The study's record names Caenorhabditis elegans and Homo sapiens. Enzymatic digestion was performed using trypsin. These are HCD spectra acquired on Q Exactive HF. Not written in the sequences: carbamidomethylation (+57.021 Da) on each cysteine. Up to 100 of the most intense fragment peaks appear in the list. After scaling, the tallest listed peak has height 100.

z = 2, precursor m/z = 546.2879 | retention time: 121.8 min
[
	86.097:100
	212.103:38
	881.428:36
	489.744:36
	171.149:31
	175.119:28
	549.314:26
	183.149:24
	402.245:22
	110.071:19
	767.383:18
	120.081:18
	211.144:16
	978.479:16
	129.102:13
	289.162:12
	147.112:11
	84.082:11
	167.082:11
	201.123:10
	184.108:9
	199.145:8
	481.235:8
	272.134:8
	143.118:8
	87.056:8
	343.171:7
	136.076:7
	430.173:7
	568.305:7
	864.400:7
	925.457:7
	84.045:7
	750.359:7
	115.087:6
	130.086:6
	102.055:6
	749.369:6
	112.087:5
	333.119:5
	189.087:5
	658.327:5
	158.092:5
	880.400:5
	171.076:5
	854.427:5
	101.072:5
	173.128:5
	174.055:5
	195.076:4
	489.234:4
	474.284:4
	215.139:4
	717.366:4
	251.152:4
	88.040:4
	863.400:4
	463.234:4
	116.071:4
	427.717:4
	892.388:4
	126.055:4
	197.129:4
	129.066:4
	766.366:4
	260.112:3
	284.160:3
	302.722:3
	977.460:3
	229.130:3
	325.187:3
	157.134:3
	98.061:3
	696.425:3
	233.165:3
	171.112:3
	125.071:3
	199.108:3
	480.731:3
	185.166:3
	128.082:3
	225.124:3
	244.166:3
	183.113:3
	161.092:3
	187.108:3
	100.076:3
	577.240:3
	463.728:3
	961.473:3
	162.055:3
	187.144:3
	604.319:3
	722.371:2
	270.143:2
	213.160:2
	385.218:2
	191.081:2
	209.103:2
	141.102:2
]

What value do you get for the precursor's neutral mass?
1090.561 Da, obtained as 2 × (m/z − 1.00728).

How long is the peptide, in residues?
It has 8 residues.

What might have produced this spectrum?
IPNW(+31.99)FLNR
Confidence in the match: 0.90

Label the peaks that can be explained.
86.10 imm L/I, 212.10 PN internal, 881.43 y6, 489.74 y7++, 175.12 y1, 549.31 y4, 183.15 a2, 402.25 y3, 767.38 y5, 120.08 imm F, 211.14 b2, 978.48 y7, 289.16 y2, 184.11 PN-CO internal, 481.24 y7-NH3++, 272.13 y2-NH3, 87.06 imm N, 430.17 PNW(+31.99) internal, 864.40 y6-NH3, 750.36 y5-NH3, 112.09 imm R-NH3, 333.12 NW(+31.99) internal, 158.09 y1-NH3, 325.19 b3, 577.24 PNW(+31.99)F internal, 385.22 y3-NH3

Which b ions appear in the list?
b2 and b3.

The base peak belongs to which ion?
mz=86.097; ion=imm L/I; description=the immonium ion of leucine or isoleucine

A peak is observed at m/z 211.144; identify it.
The signal at m/z 211.144 corresponds to b2, namely the first 2 residues (IP), charge 1+.